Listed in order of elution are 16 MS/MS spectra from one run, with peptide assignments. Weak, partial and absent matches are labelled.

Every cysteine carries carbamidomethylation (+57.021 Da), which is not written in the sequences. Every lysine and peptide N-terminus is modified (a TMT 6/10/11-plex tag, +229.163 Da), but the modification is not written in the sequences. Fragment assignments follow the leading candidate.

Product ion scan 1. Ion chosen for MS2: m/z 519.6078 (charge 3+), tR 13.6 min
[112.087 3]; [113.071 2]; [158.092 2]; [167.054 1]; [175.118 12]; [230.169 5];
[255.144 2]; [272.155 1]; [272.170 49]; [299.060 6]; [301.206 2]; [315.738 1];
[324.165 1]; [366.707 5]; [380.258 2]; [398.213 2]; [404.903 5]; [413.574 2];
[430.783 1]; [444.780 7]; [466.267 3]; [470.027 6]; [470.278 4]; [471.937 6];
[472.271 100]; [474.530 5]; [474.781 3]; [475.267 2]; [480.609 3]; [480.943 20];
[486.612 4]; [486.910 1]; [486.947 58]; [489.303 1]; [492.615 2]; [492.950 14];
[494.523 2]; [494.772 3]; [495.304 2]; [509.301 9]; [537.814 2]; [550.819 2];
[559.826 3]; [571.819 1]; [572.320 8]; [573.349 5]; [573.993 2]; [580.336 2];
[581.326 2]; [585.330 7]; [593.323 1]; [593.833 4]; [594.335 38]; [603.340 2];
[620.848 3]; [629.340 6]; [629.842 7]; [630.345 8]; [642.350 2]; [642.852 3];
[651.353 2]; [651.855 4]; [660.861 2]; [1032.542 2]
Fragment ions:
p-H3PO4+++ 486.95
y2 272.17
b7-H3PO4++ 594.34
y1 175.12
b5++ 509.30
b4++ 444.78
intact tag 230.17
b6++ 559.83
immonium R-NH3 112.09
b6-H2O++ 550.82
y2-NH3 255.14
b3++ 380.26
y1-NH3 158.09
b1 301.21
Top candidate: AKTEETS[Phospho]PR (confidence 0.98)
Monoisotopic mass: 1555.8013 Da
Mass error: +0.2 ppm
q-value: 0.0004
Measured neutral mass: 1555.802 Da

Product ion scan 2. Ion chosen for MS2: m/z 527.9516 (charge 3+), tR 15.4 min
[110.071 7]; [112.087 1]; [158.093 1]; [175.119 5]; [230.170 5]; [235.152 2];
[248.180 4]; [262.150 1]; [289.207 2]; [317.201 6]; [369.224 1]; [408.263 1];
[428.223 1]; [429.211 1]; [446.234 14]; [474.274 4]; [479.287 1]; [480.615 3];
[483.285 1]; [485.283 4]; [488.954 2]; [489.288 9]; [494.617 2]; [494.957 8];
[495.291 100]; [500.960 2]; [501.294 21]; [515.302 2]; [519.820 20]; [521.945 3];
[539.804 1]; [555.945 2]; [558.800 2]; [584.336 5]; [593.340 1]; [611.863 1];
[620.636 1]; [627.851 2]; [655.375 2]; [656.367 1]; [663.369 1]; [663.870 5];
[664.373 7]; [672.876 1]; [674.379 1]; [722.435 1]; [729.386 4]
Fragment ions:
p-H3PO4+++ 495.29
b6-H3PO4++ 519.82
y4 446.23
b1 317.20
intact tag 230.17
y9-H3PO4++ 584.34
y1 175.12
y7-H3PO4++ 485.28
p-H2O+++ 521.95
b3 515.30
b9-H3PO4++ 655.38
a1 289.21
y4-H2O 428.22
b8-H3PO4++ 611.86
y2 262.15
immonium R-NH3 112.09
y4-NH3 429.21
y1-NH3 158.09
Top candidate: SPTPKS[Phospho]PSSR (confidence 0.95)
Monoisotopic mass: 1580.8329 Da
Mass error: +0.0 ppm
Measured neutral mass: 1580.833 Da

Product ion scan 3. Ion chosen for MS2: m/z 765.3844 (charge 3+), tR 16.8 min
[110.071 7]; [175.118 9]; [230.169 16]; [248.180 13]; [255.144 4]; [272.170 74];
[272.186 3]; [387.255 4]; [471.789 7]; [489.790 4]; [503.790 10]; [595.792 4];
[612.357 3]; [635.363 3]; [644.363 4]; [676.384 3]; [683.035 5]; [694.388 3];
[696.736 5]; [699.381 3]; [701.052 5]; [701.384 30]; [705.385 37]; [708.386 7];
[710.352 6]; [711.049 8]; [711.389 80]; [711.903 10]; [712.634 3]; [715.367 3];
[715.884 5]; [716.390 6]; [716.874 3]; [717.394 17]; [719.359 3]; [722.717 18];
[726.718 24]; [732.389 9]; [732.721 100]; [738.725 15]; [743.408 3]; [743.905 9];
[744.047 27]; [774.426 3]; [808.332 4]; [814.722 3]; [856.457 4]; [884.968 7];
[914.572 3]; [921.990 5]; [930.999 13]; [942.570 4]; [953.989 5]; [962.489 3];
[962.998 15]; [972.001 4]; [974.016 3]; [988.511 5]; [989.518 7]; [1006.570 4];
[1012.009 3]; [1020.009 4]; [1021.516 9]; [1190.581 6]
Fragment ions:
p-H3PO4+++ 732.72
y2 272.17
p-CH4SO+++ 744.05
intact tag 230.17
b16-H3PO4++ 963.00
b5++ 503.79
b10++ 743.91
y1 175.12
b9++ 708.39
b14++ 884.97
y8-H3PO4 710.35
y13-H3PO4 1190.58
y8 808.33
y2-NH3 255.14
b8++ 644.36
b13++ 856.46
b5 1006.57
b5-CH4SO 942.57
y13-H3PO4++ 595.79
a2 387.26
b9-H2O++ 699.38
y14-H3PO4++ 774.43
Top candidate: GQM[Oxidation]SKPPSQAPGAGSS[Phospho]PR (confidence 0.95)
Monoisotopic mass: 2293.1292 Da
Mass error: +1.0 ppm
Measured neutral mass: 2293.131 Da

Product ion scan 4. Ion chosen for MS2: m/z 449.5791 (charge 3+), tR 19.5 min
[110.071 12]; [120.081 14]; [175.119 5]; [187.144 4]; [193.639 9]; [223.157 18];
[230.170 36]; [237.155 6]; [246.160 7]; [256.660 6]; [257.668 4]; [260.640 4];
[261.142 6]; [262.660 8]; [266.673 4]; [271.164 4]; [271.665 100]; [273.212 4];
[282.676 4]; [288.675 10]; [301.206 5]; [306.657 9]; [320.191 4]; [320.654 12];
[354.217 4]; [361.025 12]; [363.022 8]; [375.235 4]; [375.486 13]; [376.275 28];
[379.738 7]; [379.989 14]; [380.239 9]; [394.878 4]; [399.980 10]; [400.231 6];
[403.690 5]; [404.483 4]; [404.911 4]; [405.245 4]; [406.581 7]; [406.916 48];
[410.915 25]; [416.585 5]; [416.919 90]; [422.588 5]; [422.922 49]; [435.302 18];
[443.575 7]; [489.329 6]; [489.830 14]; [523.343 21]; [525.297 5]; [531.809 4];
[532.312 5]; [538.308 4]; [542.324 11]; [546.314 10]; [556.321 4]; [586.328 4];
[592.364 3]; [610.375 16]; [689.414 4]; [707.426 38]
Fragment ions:
b3-H3PO4++ 271.67
p-H3PO4+++ 416.92
y4 707.43
intact tag 230.17
y1 376.28
y2 523.34
y3 610.38
immonium F 120.08
b3++ 320.65
b3-H3PO4 542.32
b1++ 193.64
p-H2O+++ 443.58
b2++ 237.16
b5-H2O++ 403.69
y4-H2O 689.41
b4-H3PO4++ 320.19
y4++ 354.22
y3-H2O 592.36
Top candidate: RSS[Phospho]PSFK (confidence 0.95)
Monoisotopic mass: 1345.7161 Da
Mass error: -0.5 ppm
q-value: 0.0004
Measured neutral mass: 1345.715 Da

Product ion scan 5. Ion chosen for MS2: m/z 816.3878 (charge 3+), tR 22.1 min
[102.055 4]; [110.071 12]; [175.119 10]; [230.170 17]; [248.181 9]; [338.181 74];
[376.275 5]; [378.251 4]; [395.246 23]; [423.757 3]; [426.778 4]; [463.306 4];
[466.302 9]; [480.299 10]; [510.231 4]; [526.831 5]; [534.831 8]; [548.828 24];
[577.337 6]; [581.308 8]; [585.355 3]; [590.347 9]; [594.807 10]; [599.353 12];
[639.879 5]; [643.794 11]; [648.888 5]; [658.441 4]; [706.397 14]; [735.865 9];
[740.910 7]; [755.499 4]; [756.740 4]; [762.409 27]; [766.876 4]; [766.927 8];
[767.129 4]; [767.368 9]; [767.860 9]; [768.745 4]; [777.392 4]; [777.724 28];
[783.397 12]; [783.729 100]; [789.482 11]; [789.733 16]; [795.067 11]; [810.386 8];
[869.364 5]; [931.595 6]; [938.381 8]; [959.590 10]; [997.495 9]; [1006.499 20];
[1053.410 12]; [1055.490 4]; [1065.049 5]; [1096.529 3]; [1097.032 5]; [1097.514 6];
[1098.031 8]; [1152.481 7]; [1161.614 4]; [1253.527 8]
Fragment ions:
p-H3PO4+++ 783.73
y2 338.18
b6++ 548.83
b3++ 395.25
b15-H3PO4++ 1006.50
intact tag 230.17
b9++ 706.40
immonium H 110.07
b7++ 599.35
y9-H3PO4 1053.41
b3 789.48
b5 959.59
y1 175.12
b5++ 480.30
b7-H2O++ 590.35
p-H2O+++ 810.39
y11-H3PO4 1253.53
y8-H3PO4 938.38
y10-H3PO4 1152.48
b10-H3PO4++ 740.91
a5 931.60
y7 869.36
b8-H2O++ 639.88
b8++ 648.89
y4 510.23
b15++ 1055.49
immonium E 102.06
b4++ 423.76
Top candidate: KSDGIHTVDS[Phospho]TEEGDYR (confidence 0.99)
Monoisotopic mass: 2446.1419 Da
Mass error: -0.1 ppm
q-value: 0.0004
Measured neutral mass: 2446.142 Da

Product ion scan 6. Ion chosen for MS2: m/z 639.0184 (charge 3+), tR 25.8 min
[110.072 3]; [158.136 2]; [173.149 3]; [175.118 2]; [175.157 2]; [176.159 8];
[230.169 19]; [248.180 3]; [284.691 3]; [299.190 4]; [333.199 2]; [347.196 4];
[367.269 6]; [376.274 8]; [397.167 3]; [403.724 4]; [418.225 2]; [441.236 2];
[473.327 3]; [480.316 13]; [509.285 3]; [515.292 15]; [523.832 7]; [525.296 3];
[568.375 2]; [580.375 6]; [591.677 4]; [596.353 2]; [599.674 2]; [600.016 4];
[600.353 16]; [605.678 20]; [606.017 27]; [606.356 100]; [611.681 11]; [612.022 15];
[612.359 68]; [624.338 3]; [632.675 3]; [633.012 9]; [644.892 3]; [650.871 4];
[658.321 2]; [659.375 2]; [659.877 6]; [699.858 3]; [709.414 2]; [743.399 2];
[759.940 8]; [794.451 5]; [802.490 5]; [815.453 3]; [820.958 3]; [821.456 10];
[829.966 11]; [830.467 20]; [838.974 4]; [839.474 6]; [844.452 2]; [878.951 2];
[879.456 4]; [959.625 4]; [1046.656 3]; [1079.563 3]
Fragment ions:
p-H3PO4+++ 606.36
intact tag 230.17
y4++ 480.32
p-H2O+++ 633.01
y1 376.27
y9++ 759.94
y5++ 523.83
y6++ 580.38
y2++ 367.27
y4 959.63
y7++ 644.89
b1 397.17
y5 1046.66
y8++ 709.41
b4-H3PO4 658.32
Top candidate: S[Phospho]TEELSPEKK (confidence 0.98)
Monoisotopic mass: 1914.0320 Da
Mass error: +0.7 ppm
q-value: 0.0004
Measured neutral mass: 1914.033 Da

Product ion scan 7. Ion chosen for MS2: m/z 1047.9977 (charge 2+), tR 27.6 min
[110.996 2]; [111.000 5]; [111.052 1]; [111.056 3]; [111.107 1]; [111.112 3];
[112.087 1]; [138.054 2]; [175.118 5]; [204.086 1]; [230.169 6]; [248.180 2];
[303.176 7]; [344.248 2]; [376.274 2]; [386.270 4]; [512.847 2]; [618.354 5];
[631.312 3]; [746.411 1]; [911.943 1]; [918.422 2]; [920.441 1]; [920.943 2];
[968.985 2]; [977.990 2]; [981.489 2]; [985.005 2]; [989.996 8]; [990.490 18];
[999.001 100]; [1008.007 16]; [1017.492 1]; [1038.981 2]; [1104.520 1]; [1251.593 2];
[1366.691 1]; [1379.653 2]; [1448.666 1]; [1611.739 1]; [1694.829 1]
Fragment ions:
p-H3PO4++ 999.00
y2 303.18
intact tag 230.17
b3-H3PO4 618.35
y1 175.12
b1 386.27
y5 631.31
p-H2O++ 1038.98
y8 918.42
y12 1379.65
y11 1251.59
b10-H3PO4 1366.69
y14-H3PO4 1611.74
b13-H3PO4 1694.83
b4-H3PO4 746.41
y10 1104.52
b14-H3PO4++ 911.94
y9 1017.49
immonium R-NH3 112.09
y13-H3PO4 1448.67
Top candidate: RYS[Phospho]QFSVASEAQEQR (confidence 0.99)
Monoisotopic mass: 2093.9734 Da
Mass error: +3.5 ppm
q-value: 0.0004
Measured neutral mass: 2093.981 Da

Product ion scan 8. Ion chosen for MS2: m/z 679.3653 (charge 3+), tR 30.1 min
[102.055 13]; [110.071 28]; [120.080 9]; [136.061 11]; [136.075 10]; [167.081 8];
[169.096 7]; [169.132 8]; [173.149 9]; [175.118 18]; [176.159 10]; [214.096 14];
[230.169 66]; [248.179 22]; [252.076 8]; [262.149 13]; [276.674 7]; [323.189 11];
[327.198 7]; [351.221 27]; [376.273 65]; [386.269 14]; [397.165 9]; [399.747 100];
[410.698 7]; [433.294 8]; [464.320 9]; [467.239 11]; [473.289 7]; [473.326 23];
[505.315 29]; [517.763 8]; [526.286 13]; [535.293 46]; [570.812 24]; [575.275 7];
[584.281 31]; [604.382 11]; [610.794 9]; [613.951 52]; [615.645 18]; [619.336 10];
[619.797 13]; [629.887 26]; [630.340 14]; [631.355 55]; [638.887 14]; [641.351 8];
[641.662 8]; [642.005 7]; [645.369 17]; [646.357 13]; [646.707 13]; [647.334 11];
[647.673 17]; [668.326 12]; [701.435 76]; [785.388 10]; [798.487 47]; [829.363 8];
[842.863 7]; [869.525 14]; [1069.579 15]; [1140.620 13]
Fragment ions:
y5++ 399.75
y4 701.44
intact tag 230.17
y1 376.27
y5 798.49
b8-H3PO4++ 535.29
b8++ 584.28
y2 505.32
y4++ 351.22
b9-H3PO4++ 570.81
b8-H3PO4 1069.58
b1 386.27
y6 869.53
b9++ 619.80
p-H3PO4+++ 646.71
immonium E 102.06
b9-H3PO4 1140.62
b10++ 668.33
y3 604.38
b6-H2O++ 467.24
b10-H3PO4++ 619.34
b9-H2O++ 610.79
b7-H2O++ 517.76
b8-H2O++ 575.28
int(AP) 169.10
b5-H2O++ 410.70
b4-H3PO4++ 327.20
b3-H3PO4++ 276.67
Top candidate: RPS[Phospho]TSLTDAPPVEK (confidence 0.90); alternatively RPST[Phospho]SLTDAPPVEK (confidence 0.05)
Positional isomers that this scan does not fully resolve.
Monoisotopic mass: 2035.0757 Da
Mass error: -0.8 ppm
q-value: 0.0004
Measured neutral mass: 2035.074 Da

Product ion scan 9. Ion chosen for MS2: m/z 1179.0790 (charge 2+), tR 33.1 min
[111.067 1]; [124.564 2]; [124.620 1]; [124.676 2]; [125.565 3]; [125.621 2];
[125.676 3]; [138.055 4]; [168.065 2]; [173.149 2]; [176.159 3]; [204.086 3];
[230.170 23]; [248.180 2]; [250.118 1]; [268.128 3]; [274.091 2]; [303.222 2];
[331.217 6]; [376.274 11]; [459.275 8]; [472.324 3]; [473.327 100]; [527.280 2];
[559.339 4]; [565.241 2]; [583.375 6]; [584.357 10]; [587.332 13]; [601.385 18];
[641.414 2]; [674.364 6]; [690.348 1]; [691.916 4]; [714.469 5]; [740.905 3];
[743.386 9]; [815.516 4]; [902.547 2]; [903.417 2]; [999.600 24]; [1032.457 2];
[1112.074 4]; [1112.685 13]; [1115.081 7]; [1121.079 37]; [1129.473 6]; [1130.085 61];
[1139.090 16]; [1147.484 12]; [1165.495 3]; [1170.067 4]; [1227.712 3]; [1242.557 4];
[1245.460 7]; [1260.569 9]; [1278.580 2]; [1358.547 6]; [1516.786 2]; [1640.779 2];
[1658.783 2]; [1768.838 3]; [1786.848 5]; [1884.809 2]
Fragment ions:
y2 473.33
p-H3PO4++ 1130.09
y7 999.60
intact tag 230.17
y3 601.39
y8 1112.69
b3 587.33
b8-H3PO4 1147.48
y1 376.27
y3-NH3 584.36
b5-H3PO4 743.39
b9-H3PO4 1260.57
b2 459.28
b8 1245.46
b1 331.22
y3-H2O 583.38
b9 1358.55
b4 674.36
y4 714.47
b14-H3PO4 1786.85
p-H2O++ 1170.07
y5 815.52
a3 559.34
y9 1227.71
y6 902.55
b13-H3PO4 1658.78
y11 1516.79
a1 303.22
int(PSTIQ) 527.28
b6-H3PO4 903.42
b14 1884.81
b7-H3PO4 1032.46
Top candidate: TQQSS[Phospho]CEDLPSTIQPK (confidence 0.98)
Monoisotopic mass: 2356.1387 Da
Mass error: +2.0 ppm
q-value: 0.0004
Measured neutral mass: 2356.143 Da

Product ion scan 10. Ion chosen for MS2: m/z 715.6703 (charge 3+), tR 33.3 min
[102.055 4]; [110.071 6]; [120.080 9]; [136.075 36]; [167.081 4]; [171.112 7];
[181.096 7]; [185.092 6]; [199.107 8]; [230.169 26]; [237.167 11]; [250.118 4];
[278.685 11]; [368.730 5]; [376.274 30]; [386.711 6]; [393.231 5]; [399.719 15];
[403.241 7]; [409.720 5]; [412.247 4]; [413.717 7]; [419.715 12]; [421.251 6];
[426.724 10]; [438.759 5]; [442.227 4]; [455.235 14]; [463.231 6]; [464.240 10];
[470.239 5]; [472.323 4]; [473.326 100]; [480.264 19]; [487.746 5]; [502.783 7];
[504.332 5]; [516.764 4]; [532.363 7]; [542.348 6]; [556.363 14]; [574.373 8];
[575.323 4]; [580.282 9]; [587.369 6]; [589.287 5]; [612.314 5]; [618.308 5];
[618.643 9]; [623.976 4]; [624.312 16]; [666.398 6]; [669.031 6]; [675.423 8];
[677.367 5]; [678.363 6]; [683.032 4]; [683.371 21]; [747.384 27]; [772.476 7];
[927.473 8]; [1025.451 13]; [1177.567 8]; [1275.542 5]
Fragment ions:
y2 473.33
immonium Y 136.08
y1 376.27
b5-H3PO4 747.38
intact tag 230.17
b2 480.26
y3-H2O 556.36
b7-H2O 1025.45
y3-H2O++ 278.69
y2++ 237.17
y3 574.37
int(PT) 199.11
y4 675.42
int(PT-H2O) 181.10
y7-H3PO4++ 502.78
int(PT-CO) 171.11
y5 772.48
y6-H3PO4++ 421.25
int(SP) 185.09
b4 678.36
b1 393.23
b9-H3PO4 1275.54
y6++ 470.24
int(SP-H2O) 167.08
Top candidate: YSPTS[Phospho]PTYS[Phospho]PTTPK (confidence 0.95)
Monoisotopic mass: 2143.9886 Da
Mass error: +0.2 ppm
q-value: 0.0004
Measured neutral mass: 2143.989 Da

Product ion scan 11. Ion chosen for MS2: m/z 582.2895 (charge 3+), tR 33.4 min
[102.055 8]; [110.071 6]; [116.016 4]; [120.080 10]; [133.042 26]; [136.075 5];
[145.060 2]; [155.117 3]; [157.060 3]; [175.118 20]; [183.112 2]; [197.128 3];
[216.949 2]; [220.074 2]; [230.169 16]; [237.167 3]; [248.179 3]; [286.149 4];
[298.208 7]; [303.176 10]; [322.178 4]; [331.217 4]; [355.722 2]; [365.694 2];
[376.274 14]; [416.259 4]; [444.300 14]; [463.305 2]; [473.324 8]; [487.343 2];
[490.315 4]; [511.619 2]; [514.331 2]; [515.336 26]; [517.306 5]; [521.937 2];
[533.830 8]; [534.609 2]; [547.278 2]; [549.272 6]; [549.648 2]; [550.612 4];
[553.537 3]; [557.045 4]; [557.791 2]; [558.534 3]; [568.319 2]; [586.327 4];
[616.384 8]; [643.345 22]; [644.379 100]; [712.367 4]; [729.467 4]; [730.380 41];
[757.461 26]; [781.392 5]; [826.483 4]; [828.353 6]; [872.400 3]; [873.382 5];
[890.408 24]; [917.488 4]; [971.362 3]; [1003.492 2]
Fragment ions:
b4 644.38
y7-H3PO4 730.38
immonium C(cam) 133.04
b5 757.46
b3 515.34
y8-H3PO4 890.41
y6-H3PO4 643.35
y1 175.12
intact tag 230.17
b2 444.30
y2 303.18
immonium E 102.06
a4 616.38
y7 828.35
y4 517.31
b1 331.22
y2-NH3 286.15
y6-H3PO4++ 322.18
y3 416.26
y5-H3PO4 586.33
b6 917.49
a5 729.47
y8-NH3 971.36
a3 487.34
int(SG) 145.06
y7-H3PO4++ 365.69
y9-H3PO4 1003.49
Top candidate: TLAEICSGS[Phospho]TIQR (confidence 0.98)
Monoisotopic mass: 1743.8429 Da
Mass error: +2.1 ppm
Measured neutral mass: 1743.847 Da

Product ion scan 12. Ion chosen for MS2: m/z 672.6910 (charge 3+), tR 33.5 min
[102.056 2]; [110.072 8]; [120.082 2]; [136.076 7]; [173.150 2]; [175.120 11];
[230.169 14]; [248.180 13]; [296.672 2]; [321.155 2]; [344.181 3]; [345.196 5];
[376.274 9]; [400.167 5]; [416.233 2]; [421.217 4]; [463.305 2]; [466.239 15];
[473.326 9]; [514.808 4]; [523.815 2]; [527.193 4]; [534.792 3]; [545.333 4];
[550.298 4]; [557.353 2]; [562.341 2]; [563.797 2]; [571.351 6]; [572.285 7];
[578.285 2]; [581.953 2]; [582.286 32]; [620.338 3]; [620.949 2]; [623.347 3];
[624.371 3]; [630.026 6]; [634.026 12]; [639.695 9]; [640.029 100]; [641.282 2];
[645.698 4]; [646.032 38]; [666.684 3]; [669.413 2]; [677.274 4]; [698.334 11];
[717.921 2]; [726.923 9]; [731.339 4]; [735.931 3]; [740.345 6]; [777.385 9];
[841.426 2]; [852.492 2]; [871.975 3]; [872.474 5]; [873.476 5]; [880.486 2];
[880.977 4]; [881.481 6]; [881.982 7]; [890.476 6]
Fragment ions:
p-H3PO4+++ 640.03
y3 466.24
intact tag 230.17
y1 175.12
y6 777.39
b10-H3PO4++ 726.92
b4-H3PO4 572.29
immonium Y 136.08
y7 890.48
b7-H3PO4++ 571.35
b1 345.20
b6-H3PO4++ 514.81
b7++ 620.34
y8++ 624.37
p-H2O+++ 666.68
b9-H3PO4++ 669.41
b6++ 563.80
y2-NH3 321.16
b2 416.23
Top candidate: DASS[Phospho]VKLPVDQYR (confidence 0.55); alternatively DAS[Phospho]SVKLPVDQYR (confidence 0.45)
Positional isomers that this scan does not fully resolve.
Measured neutral mass: 2015.051 Da

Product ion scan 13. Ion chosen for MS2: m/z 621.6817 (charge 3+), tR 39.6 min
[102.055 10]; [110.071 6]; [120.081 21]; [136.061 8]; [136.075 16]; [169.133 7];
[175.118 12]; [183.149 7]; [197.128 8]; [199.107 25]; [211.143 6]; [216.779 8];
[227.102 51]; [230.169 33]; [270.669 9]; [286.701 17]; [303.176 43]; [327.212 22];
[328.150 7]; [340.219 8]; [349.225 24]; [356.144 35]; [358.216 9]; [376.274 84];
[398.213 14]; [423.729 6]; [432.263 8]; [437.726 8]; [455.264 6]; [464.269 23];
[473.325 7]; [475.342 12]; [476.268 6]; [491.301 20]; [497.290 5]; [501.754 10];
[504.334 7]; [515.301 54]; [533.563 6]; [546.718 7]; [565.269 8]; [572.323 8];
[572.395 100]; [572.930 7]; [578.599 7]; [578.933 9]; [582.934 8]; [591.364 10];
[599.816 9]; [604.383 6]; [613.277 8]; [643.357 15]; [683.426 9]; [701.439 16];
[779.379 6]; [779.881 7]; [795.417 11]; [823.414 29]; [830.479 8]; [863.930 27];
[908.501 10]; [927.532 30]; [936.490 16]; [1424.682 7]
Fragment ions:
y3 572.40
y1 376.27
b3-H3PO4 515.30
int(PE) 227.10
int(PEE) 356.14
intact tag 230.17
y6 927.53
b5 823.41
int(PE-CO) 199.11
y6++ 464.27
y3++ 286.70
b6 936.49
y4 701.44
y2 475.34
a5 795.42
immonium E 102.06
a6 908.50
y4-H2O 683.43
b3 613.28
b2 432.26
int(PV) 197.13
y5 830.48
int(PI-CO) 183.15
int(PV-CO) 169.13
int(PI) 211.14
y6-H2O++ 455.26
Top candidate: TTT[Phospho]PIIPEEPVK (confidence 0.95)
Monoisotopic mass: 1862.0208 Da
Mass error: +1.3 ppm
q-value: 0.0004
Measured neutral mass: 1862.023 Da

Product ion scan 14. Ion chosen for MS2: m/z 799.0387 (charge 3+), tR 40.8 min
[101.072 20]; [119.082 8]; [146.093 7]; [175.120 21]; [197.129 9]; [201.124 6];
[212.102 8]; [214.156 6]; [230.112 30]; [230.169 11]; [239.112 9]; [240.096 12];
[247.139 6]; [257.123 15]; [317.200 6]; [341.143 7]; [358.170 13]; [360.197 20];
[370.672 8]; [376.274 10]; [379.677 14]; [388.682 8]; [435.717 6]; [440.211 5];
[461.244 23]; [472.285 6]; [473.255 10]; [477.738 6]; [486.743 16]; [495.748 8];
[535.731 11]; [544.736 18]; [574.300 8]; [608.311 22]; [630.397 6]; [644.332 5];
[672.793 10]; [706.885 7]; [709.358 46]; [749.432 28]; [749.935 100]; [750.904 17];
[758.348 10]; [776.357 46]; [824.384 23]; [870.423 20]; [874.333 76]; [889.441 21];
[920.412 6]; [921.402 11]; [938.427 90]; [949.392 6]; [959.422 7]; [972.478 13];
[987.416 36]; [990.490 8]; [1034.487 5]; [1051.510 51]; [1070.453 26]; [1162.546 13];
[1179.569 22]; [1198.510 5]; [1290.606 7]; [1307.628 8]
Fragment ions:
y8 938.43
b6 874.33
y9 1051.51
y6 709.36
b6-H3PO4 776.36
b7 987.42
int(TQ) 230.11
b8-H2O 1070.45
y4 461.24
y7 824.38
y5 608.31
y10 1179.57
y1 175.12
b7-H3PO4 889.44
y3 360.20
int(QQ) 257.12
y10-NH3 1162.55
int(TQQ) 358.17
intact tag 230.17
y8-NH3 921.40
b3-H3PO4 473.26
b4-H3PO4 574.30
y11 1307.63
int(TQ-H2O) 212.10
b8-H3PO4 990.49
a7 959.42
y11-NH3 1290.61
b1 317.20
y8-H2O 920.41
b9-H2O 1198.51
y9-NH3 1034.49
Top candidate: SS[Phospho]STSDITQQINDTFTGQR (confidence 0.40); alternatively SSS[Phospho]TSDITQQINDTFTGQR (confidence 0.35); alternatively SSSTS[Phospho]DITQQINDTFTGQR (confidence 0.10); alternatively SSST[Phospho]SDITQQINDTFTGQR (confidence 0.10)
Positional isomers that this scan does not fully resolve.
Measured neutral mass: 2394.094 Da

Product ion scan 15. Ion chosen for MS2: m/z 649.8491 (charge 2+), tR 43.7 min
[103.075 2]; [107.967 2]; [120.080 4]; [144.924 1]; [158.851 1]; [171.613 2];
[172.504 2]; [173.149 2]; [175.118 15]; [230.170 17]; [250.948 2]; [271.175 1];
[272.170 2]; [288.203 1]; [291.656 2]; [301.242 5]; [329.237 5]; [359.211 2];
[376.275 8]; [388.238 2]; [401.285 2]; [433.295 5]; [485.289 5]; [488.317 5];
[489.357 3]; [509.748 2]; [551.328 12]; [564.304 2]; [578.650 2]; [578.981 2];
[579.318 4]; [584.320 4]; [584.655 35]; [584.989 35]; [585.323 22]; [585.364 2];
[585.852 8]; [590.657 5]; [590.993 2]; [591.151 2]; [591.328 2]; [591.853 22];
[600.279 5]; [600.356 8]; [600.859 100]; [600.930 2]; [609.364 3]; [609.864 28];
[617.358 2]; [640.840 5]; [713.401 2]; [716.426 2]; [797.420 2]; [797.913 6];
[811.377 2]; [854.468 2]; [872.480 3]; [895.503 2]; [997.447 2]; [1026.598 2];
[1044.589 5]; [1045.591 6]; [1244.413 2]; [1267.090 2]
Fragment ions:
p-H3PO4++ 600.86
intact tag 230.17
y1 175.12
a1 301.24
b3-H3PO4 485.29
p-H2O++ 640.84
y4 488.32
b1 329.24
y8-H3PO4 872.48
y6 716.43
b5-H3PO4 713.40
b8-H3PO4 1026.60
b5 811.38
y5 617.36
y3 401.29
y2-NH3 271.18
y2 288.20
Top candidate: VSS[Phospho]VESLLR (confidence 0.60); alternatively VS[Phospho]SVESLLR (confidence 0.35)
Positional isomers that this scan does not fully resolve.
Measured neutral mass: 1297.684 Da

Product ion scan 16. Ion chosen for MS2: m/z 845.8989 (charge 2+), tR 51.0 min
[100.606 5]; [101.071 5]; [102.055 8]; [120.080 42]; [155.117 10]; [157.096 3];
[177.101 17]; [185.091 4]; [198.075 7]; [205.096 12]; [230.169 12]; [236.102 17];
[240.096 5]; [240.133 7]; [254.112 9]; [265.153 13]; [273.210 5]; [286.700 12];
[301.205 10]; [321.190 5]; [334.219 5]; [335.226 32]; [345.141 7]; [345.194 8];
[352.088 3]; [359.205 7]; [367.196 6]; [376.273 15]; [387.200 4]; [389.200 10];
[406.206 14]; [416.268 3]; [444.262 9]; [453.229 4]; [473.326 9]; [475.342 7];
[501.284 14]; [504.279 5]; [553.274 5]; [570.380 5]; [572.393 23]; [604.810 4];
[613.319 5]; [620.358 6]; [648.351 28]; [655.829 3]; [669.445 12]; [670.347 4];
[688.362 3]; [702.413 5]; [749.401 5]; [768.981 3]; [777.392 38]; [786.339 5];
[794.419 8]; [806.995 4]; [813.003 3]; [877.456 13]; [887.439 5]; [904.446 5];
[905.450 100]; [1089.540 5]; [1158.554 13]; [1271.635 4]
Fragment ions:
b6 905.45
immonium F 120.08
b5 777.39
b4 648.35
int(GF-CO) 177.10
b3 501.28
b9-H3PO4 1158.55
a6 877.46
y2 265.15
int(GF) 205.10
intact tag 230.17
b2 444.26
b1 345.19
immonium E 102.06
a4 620.36
immonium Q 101.07
y7 786.34
b6-H2O 887.44
y5-H3PO4 504.28
a5 749.40
b8 1089.54
b10-H3PO4 1271.64
int(PS) 185.09
int(VG) 157.10
a2 416.27
int(PSS[Phospho]) 352.09
y7-H3PO4 688.36
Top candidate: DVGFEQPSS[Phospho]IGFV (confidence 0.95)
Monoisotopic mass: 1689.7854 Da
Mass error: -1.3 ppm
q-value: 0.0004
Measured neutral mass: 1689.783 Da

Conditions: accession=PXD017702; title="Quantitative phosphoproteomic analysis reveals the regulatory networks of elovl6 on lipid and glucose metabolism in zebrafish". Sample origin: Danio rerio. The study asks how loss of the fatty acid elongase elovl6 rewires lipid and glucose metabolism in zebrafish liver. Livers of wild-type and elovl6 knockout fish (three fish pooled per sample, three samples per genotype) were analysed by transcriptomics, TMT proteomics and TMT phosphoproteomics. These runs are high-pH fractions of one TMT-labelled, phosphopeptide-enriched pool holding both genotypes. Sample conditions: material: liver; extract: IMAC phosphopeptide enrichment; tmt mix: wild type and elovl6 knockout livers. Proteins were subjected to digestion with trypsin. Instrument used: Q Exactive Plus. Fragmentation used: HCD.